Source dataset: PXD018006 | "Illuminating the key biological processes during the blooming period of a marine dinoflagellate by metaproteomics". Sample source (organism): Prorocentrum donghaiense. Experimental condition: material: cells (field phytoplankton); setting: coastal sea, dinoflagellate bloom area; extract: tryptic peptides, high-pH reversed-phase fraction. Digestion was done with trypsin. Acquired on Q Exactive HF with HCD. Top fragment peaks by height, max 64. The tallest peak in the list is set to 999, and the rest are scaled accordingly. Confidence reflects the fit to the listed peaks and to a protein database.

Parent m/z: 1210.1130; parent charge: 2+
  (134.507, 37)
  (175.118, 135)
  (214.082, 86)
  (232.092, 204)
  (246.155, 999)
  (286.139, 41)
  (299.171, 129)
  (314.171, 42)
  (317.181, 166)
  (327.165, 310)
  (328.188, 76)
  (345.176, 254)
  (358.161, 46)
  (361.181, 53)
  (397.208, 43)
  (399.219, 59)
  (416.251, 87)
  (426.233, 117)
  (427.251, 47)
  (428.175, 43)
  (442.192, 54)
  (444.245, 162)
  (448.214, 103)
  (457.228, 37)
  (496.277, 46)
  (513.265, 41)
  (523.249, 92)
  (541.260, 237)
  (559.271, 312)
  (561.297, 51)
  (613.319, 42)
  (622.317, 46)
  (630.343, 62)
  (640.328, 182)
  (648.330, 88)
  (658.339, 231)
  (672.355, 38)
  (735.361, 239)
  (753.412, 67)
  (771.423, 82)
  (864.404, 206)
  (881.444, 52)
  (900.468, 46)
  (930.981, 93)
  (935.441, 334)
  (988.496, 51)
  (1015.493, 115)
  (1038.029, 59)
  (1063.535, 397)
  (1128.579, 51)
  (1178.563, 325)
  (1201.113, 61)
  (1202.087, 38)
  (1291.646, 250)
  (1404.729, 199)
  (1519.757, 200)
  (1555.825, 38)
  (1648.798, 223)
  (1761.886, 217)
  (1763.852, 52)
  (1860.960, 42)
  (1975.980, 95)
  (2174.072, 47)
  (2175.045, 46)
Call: SGSIVDVLEDLLDKAQ(+0.98)SSLSDAR
Confidence in the match: firm
Monoisotopic mass: 2418.2126 Da | Precursor mass error: -0.5 ppm | Explained intensity: 90% | Bonds covered: 20 of 22 | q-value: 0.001 | Observed mass: 2418.211 Da
Interpreted peaks:
- 175.118: y_1+
- 214.082: b_3-H2O+
- 232.092: b_3+
- 246.155: y_2+
- 314.171: internal VDV
- 317.181: a_4+
- 327.165: b_4-H2O+
- 328.188: internal IVD
- 345.176: b_4+
- 358.161: internal LED
- 361.181: y_3+
- 416.251: a_5+
- 426.233: b_5-H2O+
- 427.251: internal IVDV
- 444.245: b_5+
- 448.214: y_4+
- 457.228: internal DVLE
- 541.260: b_6-H2O+
- 559.271: b_6+
- 561.297: y_5+
- 630.343: a_7+
- 640.328: b_7-H2O+
- 648.330: y_6+
- 658.339: b_7+
- 735.361: y_7+
- 753.412: b_8-H2O+
- 771.423: b_8+
- 864.404: y_8+
- 881.444: y_16++
- 900.468: b_9+
- 930.981: y_17++
- 935.441: y_9+
- 988.496: y_18++
- 1015.493: b_10+
- 1038.029: y_19++
- 1063.535: y_10+
- 1128.579: b_11+
- 1178.563: y_11+
- 1201.113: p-H2O++
- 1291.646: y_12+
- 1404.729: y_13+
- 1519.757: y_14+
- 1555.825: b_15+
- 1648.798: y_15+
- 1761.886: y_16+
- 1860.960: y_17+
- 1975.980: y_18+
- 2174.072: b_21+